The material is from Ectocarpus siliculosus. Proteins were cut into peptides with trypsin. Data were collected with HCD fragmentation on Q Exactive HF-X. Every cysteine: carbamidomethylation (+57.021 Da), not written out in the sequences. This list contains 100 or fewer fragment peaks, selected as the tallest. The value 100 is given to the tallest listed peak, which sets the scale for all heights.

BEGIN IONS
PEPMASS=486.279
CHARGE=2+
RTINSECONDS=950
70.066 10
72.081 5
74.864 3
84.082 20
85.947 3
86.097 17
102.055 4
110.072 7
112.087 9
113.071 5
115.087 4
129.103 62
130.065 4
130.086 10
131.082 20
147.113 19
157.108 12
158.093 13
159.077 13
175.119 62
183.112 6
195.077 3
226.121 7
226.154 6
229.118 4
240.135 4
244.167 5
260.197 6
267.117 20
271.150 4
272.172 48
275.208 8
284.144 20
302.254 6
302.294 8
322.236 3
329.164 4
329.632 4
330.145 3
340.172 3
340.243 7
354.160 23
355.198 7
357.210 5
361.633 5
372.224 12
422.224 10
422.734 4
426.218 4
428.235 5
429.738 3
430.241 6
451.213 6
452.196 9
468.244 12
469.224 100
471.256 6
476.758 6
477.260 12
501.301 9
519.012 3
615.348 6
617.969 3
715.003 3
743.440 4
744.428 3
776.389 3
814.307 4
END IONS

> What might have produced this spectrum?
1) LDKNPEKK - almost certain

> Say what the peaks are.
- imm P, 70.07
- imm K-NH3, 84.08
- imm L/I, 86.10
- imm E, 102.06
- y1-H2O, 129.10
- y1-NH3, 130.09
- y1, 147.11
- b2, 229.12
- y2, 275.21
- b6-H2O++, 340.17
- b3, 357.21
- y6++, 372.22
- y7++, 429.74
- b4, 471.26
- y4, 501.30
- y5, 615.35
- y6, 743.44

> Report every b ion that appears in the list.
b2, b3 and b4.

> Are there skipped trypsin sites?
The missed-cleavage count is 2, with no cut after K3 and K7.

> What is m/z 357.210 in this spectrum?
The ion at m/z 357.210 is b3, corresponding to the first 3 residues (LDK), charge 1+.

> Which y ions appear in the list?
y1, y2, y4, y5, y6 and y7.